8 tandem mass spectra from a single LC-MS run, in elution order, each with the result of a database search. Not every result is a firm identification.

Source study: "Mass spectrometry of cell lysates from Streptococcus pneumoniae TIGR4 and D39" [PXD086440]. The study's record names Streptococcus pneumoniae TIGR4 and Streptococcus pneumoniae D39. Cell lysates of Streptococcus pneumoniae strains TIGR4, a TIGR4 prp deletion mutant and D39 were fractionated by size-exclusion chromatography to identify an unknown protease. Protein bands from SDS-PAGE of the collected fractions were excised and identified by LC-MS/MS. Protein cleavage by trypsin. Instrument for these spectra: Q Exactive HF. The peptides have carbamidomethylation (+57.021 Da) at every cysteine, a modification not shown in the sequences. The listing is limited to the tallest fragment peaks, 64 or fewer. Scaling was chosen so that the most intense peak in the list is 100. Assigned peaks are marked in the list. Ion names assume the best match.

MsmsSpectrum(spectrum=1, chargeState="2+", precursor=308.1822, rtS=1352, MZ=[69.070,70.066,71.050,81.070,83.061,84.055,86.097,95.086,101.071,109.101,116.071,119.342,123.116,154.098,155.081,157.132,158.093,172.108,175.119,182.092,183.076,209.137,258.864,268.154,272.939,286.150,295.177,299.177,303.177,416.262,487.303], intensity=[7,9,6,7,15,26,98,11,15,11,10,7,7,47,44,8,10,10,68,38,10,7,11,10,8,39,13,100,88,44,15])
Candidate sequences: not identified
Neutral mass: 614.350 Da

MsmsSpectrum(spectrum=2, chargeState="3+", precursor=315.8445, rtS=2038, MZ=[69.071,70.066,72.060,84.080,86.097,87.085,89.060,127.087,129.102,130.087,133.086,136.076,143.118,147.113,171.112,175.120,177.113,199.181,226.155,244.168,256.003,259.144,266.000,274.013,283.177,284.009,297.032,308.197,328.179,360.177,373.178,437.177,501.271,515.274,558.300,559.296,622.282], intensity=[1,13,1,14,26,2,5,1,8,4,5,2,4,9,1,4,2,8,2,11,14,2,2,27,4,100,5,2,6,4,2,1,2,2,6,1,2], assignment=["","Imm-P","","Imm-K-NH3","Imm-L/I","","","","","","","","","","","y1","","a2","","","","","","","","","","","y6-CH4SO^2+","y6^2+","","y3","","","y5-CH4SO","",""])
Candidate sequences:
* IIPGKM[Oxidation]DR, highly likely
Modifications: oxidation on M6
Molecular formula: C40H72N12O12S
Mass error: +0.4 ppm
Intensity explained: 26%
Source protein: Elongation factor Ts (tsf, Q04HW4)
Species: Streptococcus pneumoniae
Neutral mass: 944.512 Da
Order not fixed by the main ion series: P3-K5, M6-D7

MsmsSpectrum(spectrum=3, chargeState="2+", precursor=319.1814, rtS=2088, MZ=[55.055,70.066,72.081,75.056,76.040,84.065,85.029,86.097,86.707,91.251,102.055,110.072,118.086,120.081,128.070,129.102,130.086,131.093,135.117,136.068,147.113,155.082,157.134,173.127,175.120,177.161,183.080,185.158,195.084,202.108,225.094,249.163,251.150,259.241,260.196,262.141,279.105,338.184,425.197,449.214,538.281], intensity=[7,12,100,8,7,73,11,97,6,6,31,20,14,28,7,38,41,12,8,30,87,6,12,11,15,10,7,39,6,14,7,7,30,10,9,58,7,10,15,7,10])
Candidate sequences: unassigned
Neutral mass: 636.348 Da

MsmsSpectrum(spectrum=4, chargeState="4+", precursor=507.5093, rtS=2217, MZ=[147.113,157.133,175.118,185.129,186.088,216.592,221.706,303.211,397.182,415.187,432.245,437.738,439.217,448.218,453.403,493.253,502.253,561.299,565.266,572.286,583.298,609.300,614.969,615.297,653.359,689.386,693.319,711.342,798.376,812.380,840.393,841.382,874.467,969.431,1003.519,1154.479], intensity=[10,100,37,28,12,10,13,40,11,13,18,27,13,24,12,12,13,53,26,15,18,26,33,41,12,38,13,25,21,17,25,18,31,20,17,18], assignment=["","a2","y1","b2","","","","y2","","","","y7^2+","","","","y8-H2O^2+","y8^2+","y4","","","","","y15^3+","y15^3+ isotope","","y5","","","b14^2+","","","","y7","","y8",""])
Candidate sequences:
* ALEERPAQEEGQKEEKR, almost certain
Modifications: none
Molecular formula: C83H139N27O32
Mass error: +0.1 ppm
Intensity explained: 57%
Source protein: Small ribosomal subunit protein bS1 (rpsA, Q8CWR9)
Species: Streptococcus pneumoniae
Neutral mass: 2026.008 Da
Order not fixed by the main ion series: A1-L2, E3-E9, G11-Q12

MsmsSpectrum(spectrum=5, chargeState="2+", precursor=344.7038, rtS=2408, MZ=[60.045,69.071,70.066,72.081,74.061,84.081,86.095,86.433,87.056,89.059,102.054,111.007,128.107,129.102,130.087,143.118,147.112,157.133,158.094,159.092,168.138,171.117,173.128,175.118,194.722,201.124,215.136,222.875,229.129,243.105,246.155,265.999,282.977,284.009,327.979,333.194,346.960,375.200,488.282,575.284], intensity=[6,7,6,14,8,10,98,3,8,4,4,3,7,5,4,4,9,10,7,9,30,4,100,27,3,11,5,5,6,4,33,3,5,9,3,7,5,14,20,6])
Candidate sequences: unidentified
Neutral mass: 687.393 Da

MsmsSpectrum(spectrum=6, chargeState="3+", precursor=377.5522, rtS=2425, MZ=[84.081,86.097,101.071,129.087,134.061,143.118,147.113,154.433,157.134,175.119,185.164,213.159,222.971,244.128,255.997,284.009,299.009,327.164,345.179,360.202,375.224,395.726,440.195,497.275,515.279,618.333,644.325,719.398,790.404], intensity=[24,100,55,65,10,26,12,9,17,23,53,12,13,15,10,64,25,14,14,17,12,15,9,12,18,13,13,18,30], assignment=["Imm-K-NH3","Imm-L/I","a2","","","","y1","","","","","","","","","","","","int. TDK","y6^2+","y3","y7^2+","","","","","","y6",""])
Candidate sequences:
* GALVATDKVEK, highly likely
Modifications: none
Molecular formula: C49H87N13O17
Mass error: +0.4 ppm
Intensity explained: 37%
Source protein: Leucine--tRNA ligase (leuS, Q04MJ2)
Species: Streptococcus pneumoniae
Neutral mass: 1129.635 Da
Order not fixed by the main ion series: G1-V4, T6-K8, V9-E10

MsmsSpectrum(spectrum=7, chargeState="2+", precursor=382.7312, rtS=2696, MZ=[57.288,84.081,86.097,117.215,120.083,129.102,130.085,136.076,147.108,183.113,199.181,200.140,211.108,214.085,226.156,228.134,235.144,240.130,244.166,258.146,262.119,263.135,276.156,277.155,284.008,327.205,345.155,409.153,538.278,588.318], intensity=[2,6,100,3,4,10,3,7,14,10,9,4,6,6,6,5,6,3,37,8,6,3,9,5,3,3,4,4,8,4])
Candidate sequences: no peptide assigned
Neutral mass: 763.448 Da

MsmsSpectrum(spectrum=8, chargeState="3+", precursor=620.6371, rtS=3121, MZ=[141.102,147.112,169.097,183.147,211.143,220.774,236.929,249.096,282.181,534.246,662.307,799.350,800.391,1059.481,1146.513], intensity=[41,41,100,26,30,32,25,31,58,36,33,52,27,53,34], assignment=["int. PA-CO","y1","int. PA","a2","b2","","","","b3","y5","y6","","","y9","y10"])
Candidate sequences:
* IPAIM[Oxidation]TASPYHQGTNDK, highly likely
Modifications: oxidation on M5
Molecular formula: C80H126N22O27S
Mass error: +0.6 ppm
Intensity explained: 73%
Source protein: Xaa-Pro dipeptidyl-peptidase (pepX, Q04L26)
Species: Streptococcus pneumoniae
Neutral mass: 1858.889 Da
Order not fixed by the main ion series: I1-P2, I4-A7, P9-H11, G13-D16